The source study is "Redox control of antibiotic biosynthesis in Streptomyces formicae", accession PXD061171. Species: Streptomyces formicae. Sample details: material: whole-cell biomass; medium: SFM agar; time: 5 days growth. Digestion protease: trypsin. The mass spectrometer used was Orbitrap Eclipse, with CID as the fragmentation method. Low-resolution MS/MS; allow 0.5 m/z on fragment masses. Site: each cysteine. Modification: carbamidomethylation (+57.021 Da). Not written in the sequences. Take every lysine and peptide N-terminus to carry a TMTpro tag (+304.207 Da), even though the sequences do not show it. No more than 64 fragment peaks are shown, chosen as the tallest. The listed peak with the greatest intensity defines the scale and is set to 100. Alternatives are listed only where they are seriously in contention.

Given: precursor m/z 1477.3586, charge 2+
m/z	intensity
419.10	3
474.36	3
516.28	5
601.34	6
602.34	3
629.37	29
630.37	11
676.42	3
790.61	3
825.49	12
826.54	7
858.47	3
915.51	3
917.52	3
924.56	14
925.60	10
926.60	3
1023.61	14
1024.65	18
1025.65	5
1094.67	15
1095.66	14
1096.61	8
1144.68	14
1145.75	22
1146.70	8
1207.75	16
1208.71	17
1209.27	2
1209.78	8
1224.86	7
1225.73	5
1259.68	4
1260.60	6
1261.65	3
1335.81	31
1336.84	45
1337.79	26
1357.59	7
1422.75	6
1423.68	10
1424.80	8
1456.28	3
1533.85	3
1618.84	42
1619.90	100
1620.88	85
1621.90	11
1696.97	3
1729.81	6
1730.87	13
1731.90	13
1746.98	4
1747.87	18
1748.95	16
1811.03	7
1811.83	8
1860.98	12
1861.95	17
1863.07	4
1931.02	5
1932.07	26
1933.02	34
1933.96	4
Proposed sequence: NPLPVVVALQPVYDTQGTALVVVTR (near certain)
Elemental formula: C129[13C]7H226N32[15N]2O38
Theoretical neutral mass: 2952.6973 Da
Precursor error: +1.8 ppm
Share of listed intensity explained: 29%
Cleavages seen: 15 of 24
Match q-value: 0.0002
Protein: MutT-like protein (KY5_1124c, A0A291Q3F6)
Location: 5-29
Taxon: Streptomyces formicae
Residues the ladder does not order: P4-V5, P11-V12, T15-Q16, T18-V21, V22-R25
Ions assigned: 1618.84 is y15, 1335.81 is b10, 629.37 is b3, 1207.75 is b9, 1094.67 is b8, 1144.68 is y11, 1023.61 is b7, 924.56 is b6, 825.49 is b5, 925.60 is b6 iso1, 826.54 is b5 iso1, 1729.81 is y16-NH3, 601.34 is a3, 1422.75 is y13, 1931.02 is y18, 516.28 is b2, 1746.98 is y16, 1259.68 is y12, 915.51 is y9, 419.10 is b1, 474.36 is y4, 858.47 is y8